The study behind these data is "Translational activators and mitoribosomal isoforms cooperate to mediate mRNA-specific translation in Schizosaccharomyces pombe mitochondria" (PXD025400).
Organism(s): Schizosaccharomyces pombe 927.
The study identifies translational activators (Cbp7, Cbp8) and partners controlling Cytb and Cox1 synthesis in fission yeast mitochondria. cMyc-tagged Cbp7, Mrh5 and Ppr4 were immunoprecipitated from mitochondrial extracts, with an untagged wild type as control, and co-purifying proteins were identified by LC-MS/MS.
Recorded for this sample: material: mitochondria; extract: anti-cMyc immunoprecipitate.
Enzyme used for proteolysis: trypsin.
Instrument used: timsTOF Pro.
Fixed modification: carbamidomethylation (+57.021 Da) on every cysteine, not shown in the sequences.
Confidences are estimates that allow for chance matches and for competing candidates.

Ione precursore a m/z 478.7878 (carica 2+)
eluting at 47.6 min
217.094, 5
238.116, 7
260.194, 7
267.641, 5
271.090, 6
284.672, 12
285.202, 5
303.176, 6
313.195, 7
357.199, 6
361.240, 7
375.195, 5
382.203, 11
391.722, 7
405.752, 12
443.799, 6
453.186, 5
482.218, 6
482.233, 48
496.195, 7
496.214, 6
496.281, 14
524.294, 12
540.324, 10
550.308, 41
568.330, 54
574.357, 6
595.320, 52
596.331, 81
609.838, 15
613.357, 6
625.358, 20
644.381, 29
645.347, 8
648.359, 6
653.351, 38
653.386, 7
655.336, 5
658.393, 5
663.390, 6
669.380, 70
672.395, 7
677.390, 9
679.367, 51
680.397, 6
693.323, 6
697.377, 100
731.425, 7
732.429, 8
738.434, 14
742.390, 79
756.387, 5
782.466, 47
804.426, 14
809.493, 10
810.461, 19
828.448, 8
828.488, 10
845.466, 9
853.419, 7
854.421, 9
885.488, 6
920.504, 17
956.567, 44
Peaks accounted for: y2 (260.194); a3 (285.202); b3 (313.195); y3 (361.240); b5 (596.331); y5 (644.381); a6 (669.380); b6-18 (679.367); b6 (697.377); a7 (782.466); b7 (810.461); p (956.567)
Top candidate: GRVPWTLK
Match confidence: very likely
Modifications: none | Theoretical neutral mass: 955.5603 Da | Bonds covered: 4 of 7 | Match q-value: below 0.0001 | Residues the ladder does not order: G1-V3, P4-W5